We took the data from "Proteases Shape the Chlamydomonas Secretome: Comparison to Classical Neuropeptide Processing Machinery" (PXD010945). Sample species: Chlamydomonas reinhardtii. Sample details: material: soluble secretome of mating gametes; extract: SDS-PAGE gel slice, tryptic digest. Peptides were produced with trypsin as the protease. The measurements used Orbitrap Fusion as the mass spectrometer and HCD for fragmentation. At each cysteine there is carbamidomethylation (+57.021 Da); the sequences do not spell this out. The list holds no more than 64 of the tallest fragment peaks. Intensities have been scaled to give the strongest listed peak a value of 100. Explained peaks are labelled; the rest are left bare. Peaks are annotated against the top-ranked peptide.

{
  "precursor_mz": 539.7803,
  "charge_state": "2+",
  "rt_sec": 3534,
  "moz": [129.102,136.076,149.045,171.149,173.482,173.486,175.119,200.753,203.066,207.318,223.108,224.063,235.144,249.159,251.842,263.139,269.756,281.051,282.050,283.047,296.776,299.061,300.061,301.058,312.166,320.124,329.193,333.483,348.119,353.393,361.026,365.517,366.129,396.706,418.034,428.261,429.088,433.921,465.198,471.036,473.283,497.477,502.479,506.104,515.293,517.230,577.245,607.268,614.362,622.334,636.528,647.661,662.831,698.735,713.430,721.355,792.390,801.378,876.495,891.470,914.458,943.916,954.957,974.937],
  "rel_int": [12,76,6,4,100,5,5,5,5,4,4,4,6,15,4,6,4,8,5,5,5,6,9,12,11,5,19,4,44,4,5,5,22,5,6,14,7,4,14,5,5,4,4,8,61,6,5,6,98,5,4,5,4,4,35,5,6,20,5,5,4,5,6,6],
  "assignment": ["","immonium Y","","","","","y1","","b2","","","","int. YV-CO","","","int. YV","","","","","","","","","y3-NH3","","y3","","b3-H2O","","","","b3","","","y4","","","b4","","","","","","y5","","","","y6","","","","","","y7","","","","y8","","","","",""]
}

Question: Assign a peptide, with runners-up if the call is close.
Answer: DSYVVSVPGR
Certainty: 99%

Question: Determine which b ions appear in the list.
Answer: b2, b3 and b4.

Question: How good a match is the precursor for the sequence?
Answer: Theoretical m/z 539.7800; mass error +0.5 ppm.